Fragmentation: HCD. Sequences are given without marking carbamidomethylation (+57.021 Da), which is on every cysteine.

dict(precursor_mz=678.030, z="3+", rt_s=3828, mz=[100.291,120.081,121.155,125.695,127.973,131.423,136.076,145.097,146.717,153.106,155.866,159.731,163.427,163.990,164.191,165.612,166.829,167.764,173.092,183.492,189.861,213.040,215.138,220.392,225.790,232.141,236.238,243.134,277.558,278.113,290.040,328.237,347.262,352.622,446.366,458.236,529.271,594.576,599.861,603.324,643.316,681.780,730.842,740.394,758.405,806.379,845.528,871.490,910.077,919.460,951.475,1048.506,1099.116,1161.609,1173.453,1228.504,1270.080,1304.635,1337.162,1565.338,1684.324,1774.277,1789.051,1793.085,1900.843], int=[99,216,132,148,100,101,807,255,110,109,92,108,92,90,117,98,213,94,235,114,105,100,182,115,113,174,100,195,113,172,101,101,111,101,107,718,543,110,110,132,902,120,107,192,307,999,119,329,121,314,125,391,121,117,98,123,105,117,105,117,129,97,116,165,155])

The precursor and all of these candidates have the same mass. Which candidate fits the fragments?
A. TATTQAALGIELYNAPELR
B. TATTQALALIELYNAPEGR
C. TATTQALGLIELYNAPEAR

Option B.

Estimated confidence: secure, 99%
Fragment annotation:
  136.08 Imm-Y
  145.10 a2
  173.09 b2
  215.14 internal-IE-CO
  232.14 y2
  243.13 internal-IE
  278.11 internal-YN
  458.24 y4
  529.27 y5
  643.32 y6
  740.39 b8-H2O
  758.41 b8
  806.38 y7
  871.49 b9
  919.46 y8
  1048.51 y9